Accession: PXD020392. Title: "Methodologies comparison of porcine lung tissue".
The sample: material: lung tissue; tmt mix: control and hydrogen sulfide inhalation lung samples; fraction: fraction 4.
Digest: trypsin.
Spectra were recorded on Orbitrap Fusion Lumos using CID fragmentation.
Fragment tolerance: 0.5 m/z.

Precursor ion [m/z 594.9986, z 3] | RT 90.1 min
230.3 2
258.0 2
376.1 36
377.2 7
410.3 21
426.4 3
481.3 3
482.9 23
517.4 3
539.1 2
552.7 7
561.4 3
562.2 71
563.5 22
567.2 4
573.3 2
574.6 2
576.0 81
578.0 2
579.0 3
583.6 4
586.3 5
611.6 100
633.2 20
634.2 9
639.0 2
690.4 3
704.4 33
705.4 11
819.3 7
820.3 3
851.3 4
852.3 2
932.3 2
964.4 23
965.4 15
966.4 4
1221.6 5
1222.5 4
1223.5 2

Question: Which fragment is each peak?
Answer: y(1) at 376.1, y(1) isotope at 377.2, y(4)++ at 410.3, b(6)++ at 482.9, y(2) at 562.2, b(7)++ at 576.0, b(8)++ at 611.6, y(3) at 633.2, y(3) isotope at 634.2, b(9)++ at 704.4, y(4) at 819.3, y(4) isotope at 820.3, b(5) at 851.3, b(5) isotope at 852.3, y(5) at 932.3, b(6) at 964.4, b(6) isotope at 965.4, b(8) at 1221.6

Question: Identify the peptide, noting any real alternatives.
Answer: [TMT6plex]-SYEELLWAWK[TMT6plex] (prob. 0.99)